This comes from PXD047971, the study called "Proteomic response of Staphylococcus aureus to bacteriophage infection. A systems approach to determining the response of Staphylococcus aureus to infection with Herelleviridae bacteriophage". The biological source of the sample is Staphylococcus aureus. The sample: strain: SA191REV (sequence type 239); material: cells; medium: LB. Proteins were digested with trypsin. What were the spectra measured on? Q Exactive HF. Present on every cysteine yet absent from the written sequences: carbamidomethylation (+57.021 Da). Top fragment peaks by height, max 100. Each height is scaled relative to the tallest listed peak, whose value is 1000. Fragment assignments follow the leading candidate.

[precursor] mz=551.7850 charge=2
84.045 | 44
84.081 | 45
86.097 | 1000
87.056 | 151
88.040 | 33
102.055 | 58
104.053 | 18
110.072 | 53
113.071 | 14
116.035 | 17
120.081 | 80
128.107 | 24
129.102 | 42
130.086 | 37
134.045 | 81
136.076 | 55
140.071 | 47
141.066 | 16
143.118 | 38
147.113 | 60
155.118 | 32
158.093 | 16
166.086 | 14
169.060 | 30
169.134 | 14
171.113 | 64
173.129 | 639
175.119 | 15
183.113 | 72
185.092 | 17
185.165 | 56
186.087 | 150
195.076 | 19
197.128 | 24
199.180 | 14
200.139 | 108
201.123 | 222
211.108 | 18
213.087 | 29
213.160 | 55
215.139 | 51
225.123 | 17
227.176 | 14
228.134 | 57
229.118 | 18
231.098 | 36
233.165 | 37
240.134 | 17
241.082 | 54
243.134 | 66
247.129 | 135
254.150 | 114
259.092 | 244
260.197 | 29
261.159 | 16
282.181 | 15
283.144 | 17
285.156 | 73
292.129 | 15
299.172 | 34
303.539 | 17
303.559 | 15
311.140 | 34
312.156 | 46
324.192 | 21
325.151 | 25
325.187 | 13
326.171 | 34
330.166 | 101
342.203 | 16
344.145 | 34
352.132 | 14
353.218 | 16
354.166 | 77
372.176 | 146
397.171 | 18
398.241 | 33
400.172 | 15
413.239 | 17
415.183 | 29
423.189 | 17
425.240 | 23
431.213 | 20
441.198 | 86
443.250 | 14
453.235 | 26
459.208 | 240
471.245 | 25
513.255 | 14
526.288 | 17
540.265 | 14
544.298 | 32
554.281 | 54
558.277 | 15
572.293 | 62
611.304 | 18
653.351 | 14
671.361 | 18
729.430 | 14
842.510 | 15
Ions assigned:
  134.045 y1 +D
  247.129 y2 +L
  201.123 b2 +SI
  330.166 b3 +E
  459.208 b4 +E
  572.293 b5 +I
  671.361 b6 +V
  116.035 y1-H2O
  229.118 y2-H2O
  344.145 y3-NH3
  415.183 y4-NH3
  183.113 b2-H2O
  312.156 b3-H2O
  441.198 b4-H2O
  554.281 b5-H2O
  653.351 b6-H2O
  173.129 a2
  431.213 a4
  544.298 a5
  143.118 int. VA-CO
  158.093 int. AN-CO
  171.113 int. VA
  185.165 int. IV-CO
  186.087 int. AN
  200.139 int. NL-CO
  213.160 int. IV
  215.139 int. IE-CO
  225.123 int. IE-H2O
  228.134 int. NL
  231.098 int. EE-CO
  241.082 int. EE-H2O
  243.134 int. IE
  259.092 int. EE
  285.156 int. VAN
  299.172 int. ANL
  324.192 int. EIV-H2O
  342.203 int. EIV
  354.166 int. IEE-H2O
  372.176 int. IEE
  398.241 int. IVAN
  413.239 int. EIVA
  471.245 int. EEIV
  84.045 immonium E-H2O
  86.097 immonium L/I
  87.056 immonium N
  88.040 immonium D
  102.055 immonium E
Shortlist:
#1 SIEEIVANLD - 0.99
Modified residues: none
Calculated mass: 1101.5554 Da
Mass error: +0.1 ppm
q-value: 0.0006
From protein: Superoxide dismutase [Mn/Fe] 1 (sodA, P0A0J1)
Position in protein: 52-61
Species: Staphylococcus aureus
Precursor neutral mass: 1101.555 Da
Specificity: one end was not made by the enzyme
Residues the ladder does not order: S1-I2, A7-N8